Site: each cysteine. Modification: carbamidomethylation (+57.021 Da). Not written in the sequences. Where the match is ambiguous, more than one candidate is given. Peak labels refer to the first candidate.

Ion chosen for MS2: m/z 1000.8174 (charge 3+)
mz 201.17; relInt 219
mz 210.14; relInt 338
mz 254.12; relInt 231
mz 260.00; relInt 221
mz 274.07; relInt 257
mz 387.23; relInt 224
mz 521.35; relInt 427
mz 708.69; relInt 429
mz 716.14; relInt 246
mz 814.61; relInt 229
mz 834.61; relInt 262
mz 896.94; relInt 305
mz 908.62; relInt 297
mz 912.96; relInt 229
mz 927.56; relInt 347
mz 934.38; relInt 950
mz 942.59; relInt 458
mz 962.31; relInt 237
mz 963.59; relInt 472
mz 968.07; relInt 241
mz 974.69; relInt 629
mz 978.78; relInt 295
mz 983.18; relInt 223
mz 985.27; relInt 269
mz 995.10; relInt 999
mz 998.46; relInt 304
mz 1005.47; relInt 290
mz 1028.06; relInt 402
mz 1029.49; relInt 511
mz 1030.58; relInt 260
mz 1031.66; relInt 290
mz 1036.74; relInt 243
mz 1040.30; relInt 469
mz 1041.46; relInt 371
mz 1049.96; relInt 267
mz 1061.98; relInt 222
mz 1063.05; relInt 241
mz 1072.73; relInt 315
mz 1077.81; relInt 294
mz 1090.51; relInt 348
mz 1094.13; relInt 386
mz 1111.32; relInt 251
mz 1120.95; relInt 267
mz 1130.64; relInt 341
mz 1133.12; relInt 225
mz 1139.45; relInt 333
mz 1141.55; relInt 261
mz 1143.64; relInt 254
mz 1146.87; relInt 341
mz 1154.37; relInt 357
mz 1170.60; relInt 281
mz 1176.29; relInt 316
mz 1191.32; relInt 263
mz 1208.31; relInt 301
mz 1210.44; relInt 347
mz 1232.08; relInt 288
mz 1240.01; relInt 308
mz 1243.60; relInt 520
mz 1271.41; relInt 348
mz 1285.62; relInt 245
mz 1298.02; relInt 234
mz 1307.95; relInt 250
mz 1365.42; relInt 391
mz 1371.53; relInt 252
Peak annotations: b2 (201.17); b3-H2O (254.12); y2 (260.00); b4 (387.23); y8++ (521.35); y6 (814.61); y16++ (908.62); y25+++ (934.38); y7 (942.59); p-H2O+++ (995.10); b21++ (1094.13); b23++ (1240.01); y22++ (1243.60); b24++ (1298.02); y23++ (1307.95); y24++ (1365.42); b25++ (1371.53)
Peptide candidates:
- LSADEADELLKGVEDGEGMVKYEDFIK: 90%
Chemical formula: C131H206N30O48S
Calculated monoisotopic mass: 2999.4321 Da
Error: -0.6 ppm
Neutral mass: 2999.430 Da
Order not fixed by the main ion series: L1-S2, A6-K11, G12-M19, Y22-E23, I26-K27

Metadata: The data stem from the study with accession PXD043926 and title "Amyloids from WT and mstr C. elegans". Organism of origin: Caenorhabditis elegans. The study profiles the amyloid proteome of Caenorhabditis elegans, comparing wild-type (N2) worms with an mstr strain. Amyloids were enriched from young adult worms and analysed by bottom-up proteomics. Conditions of this sample: strain: N2; genotype: wild type; material: whole worms; time: young adult; extract: amyloid enrichment (water-recovered, NaCl-precipitated insoluble fraction). The peptides result from digestion with trypsin. Fragmentation was carried out by HCD, with Orbitrap Fusion Lumos as the instrument. Fragment masses are of low resolution, good to about 0.5 m/z.